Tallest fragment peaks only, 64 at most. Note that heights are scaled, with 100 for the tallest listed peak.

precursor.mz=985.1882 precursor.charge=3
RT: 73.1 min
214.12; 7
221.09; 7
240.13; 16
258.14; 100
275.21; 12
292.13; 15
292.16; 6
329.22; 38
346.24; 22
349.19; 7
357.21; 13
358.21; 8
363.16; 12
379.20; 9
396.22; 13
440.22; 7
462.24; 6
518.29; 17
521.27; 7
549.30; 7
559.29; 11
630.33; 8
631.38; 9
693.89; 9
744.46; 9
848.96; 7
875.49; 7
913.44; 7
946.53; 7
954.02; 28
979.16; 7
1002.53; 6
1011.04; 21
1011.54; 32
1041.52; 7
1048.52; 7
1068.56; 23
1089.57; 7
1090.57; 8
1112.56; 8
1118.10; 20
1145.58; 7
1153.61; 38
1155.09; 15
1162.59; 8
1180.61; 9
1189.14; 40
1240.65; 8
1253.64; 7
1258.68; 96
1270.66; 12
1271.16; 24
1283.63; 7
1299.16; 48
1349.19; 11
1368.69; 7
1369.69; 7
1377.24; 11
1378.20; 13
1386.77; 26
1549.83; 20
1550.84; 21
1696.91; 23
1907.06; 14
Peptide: SLGVGYAAVDNPIFYKPNTAMLLGDAKK
Confidence: very high
Next best: none
Matched intensity: 85%; Bonds covered: 21 of 27; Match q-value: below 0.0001; Protein match: proton-translocating NAD(P)(+) transhydrogenase (Nnt, A0A8I6A0P0); Species: Rattus norvegicus; Neutral mass: 2952.543 Da; Stretches of unproven order: S1-L2, P12-I13, P17-T19, G24-D25
Identified fragments: 214.12 -> GVG internal, 221.09 -> GY internal, 240.13 -> b3-H2O, 258.14 -> b3, 275.21 -> y2, 292.13 -> GYA internal, 292.16 -> YK internal, 329.22 -> y3-NH3, 346.24 -> y3, 357.21 -> b4, 358.21 -> PIF internal, 363.16 -> GYAA internal, 396.22 -> b5-H2O, 440.22 -> DNPI internal, 518.29 -> y5, 521.27 -> PIFY internal, 559.29 -> b6-H2O, 630.33 -> b7-H2O, 631.38 -> y6, 693.89 -> y13^2, 744.46 -> y7, 848.96 -> y15^2, 875.49 -> y8, 946.53 -> y9, 954.02 -> y17^2, 1002.53 -> y18-NH3^2, 1011.04 -> y18^2, 1011.54 -> y18^2 iso1, 1068.56 -> y19^2, 1118.10 -> y20^2, 1153.61 -> y21^2, 1180.61 -> y22-NH3^2, 1189.14 -> y22^2, 1240.65 -> y12-H2O, 1258.68 -> y12, 1270.66 -> y23^2, 1271.16 -> y23^2 iso1, 1299.16 -> y24^2, 1368.69 -> y26-NH3^2, 1377.24 -> y26^2, 1386.77 -> y13, 1549.83 -> y14, 1550.84 -> y14 iso1, 1696.91 -> y15, 1907.06 -> y17

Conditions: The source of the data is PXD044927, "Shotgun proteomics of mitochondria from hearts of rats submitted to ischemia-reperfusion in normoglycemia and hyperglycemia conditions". Species of origin: Rattus norvegicus. Sample details: material: cardiac mitochondria; treatment: ex vivo ischemia-reperfusion; medium: hyperglycemic Krebs-Henseleit buffer. Proteins were cut into peptides with trypsin. MS/MS acquired on Q Exactive HF.